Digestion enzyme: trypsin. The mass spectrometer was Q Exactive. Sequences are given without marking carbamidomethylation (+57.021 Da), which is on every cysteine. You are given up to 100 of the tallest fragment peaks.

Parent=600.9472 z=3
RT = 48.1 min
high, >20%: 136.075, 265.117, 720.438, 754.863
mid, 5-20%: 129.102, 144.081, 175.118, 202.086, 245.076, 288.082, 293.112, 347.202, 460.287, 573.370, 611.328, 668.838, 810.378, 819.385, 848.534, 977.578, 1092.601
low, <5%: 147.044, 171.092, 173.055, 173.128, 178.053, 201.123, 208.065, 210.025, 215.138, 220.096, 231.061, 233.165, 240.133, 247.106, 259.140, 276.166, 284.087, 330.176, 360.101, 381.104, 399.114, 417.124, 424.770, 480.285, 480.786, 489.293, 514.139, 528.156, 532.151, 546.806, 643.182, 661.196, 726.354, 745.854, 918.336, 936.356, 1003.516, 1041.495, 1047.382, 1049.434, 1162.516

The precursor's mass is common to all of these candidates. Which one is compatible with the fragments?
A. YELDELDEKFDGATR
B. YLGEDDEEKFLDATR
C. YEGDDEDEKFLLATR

C, namely YEGDDEDEKFLLATR.

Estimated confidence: 0.99
Assigned peaks: 136.075 imm. Y; 173.055 GD internal; 175.118 y1; 231.061 DD internal; 245.076 DE internal; 259.140 y2-NH3; 265.117 a2; 276.166 y2; 288.082 GDD internal; 293.112 b2; 330.176 y3-NH3; 347.202 y3; 360.101 DDE internal; 417.124 EGDD internal; 424.770 y7++; 460.287 y4; 480.285 y8-H2O++; 480.786 y8-H2O++ iso1; 489.293 y8++; 546.806 y9++; 573.370 y5; 611.328 y10++; 668.838 y11++; 720.438 y6; 726.354 y12++; 745.854 y13-H2O++; 754.863 y13++; 810.378 y14-H2O++; 819.385 y14++; 848.534 y7; 977.578 y8; 1092.601 y9